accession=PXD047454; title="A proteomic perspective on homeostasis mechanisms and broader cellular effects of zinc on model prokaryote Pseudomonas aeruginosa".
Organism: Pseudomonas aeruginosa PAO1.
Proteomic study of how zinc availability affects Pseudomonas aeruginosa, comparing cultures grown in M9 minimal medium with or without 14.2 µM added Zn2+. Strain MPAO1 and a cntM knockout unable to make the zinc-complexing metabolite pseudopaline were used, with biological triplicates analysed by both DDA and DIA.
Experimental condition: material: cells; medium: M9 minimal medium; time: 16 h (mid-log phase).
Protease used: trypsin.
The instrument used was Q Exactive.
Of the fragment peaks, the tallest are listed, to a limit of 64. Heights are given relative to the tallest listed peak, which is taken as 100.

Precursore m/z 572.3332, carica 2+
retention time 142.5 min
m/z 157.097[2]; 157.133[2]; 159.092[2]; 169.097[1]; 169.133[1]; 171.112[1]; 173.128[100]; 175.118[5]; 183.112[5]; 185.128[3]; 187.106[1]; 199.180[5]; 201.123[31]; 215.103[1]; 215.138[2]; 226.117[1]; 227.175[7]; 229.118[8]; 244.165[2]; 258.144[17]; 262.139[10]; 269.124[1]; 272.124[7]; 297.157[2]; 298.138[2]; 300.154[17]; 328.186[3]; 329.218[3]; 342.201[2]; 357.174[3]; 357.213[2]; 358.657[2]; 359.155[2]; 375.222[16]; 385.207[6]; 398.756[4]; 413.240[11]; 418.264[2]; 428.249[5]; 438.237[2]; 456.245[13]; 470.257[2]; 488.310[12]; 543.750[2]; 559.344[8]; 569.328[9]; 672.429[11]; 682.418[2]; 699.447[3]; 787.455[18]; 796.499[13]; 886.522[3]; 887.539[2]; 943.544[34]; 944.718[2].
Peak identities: 157.097 [internal-GV], 157.133 [internal-LA-CO], 171.112 [internal-LG], 173.128 [a2], 183.112 [b2-H2O], 185.128 [internal-LA], 187.106 [internal-VD-CO], 199.180 [internal-II-CO], 201.123 [b2], 215.103 [internal-VD], 227.175 [internal-II], 229.118 [internal-DL], 258.144 [b3], 262.139 [y2], 272.124 [internal-GVD], 300.154 [internal-DLA], 328.186 [internal-VDL], 329.218 [a4], 342.201 [internal-IID], 357.213 [b4], 375.222 [y3], 385.207 [internal-LGVD], 413.240 [internal-DLAI], 488.310 [y4], 559.344 [y5], 672.429 [y6], 787.455 [y7], 886.522 [y8], 943.544 [y9]
Proposed sequence: SLGVDLAIIDK
Confidence: confident
Runners-up: nothing close
Share of listed intensity explained: 80% | Backbone bonds with an ion: 8 of 10 | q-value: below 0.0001 | Protein match: Ribose-phosphate pyrophosphokinase (prs, Q9HVC5) | Position in protein: 183-193 | Stretches of unproven order: S1-L2, D10-K11